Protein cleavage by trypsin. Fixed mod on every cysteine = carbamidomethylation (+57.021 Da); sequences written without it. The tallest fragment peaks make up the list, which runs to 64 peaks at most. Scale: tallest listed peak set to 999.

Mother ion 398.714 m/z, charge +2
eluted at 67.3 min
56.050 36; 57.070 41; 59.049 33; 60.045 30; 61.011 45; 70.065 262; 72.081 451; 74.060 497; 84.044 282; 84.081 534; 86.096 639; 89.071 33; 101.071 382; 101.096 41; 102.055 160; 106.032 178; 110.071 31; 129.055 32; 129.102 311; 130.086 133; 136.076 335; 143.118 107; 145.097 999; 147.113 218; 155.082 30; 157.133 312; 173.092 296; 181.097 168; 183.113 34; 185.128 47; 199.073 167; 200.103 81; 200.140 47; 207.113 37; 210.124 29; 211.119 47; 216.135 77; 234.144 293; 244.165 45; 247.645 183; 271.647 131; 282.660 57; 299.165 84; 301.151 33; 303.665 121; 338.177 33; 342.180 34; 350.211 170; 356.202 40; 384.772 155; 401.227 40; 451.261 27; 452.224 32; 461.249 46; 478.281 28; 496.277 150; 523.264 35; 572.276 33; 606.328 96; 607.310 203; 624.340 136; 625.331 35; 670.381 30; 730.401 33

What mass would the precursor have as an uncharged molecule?
The expression (m/z − 1.00728) × 2 evaluates to 795.413 Da.

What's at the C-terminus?
It is lysine (K).

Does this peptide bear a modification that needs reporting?
No.

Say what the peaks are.
a2+ (145.097) | Imm-K-NH3 (84.081) | a1+ (74.060) | Imm-V (72.081) | Imm-Q (101.071) | Imm-Y (136.076) | y1-H2O+ (129.102) | b2+ (173.092) | y2+ (234.144) | Imm-Q-NH3 (84.044) | y1+ (147.113) | y5-NH3+ (607.310) | y4+ (496.277) | y5+ (624.340) | y1-NH3+ (130.086) | y5-H2O++ (303.665) | y5-H2O+ (606.328) | int(AQ) (200.103) | y2-H2O+ (216.135) | b3+ (301.151) | Imm-S (60.045) | b2-H2O+ (155.082)

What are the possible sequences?
* TAQVYSK, 85%

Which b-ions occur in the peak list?
b2 and b3.

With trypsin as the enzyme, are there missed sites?
None were missed.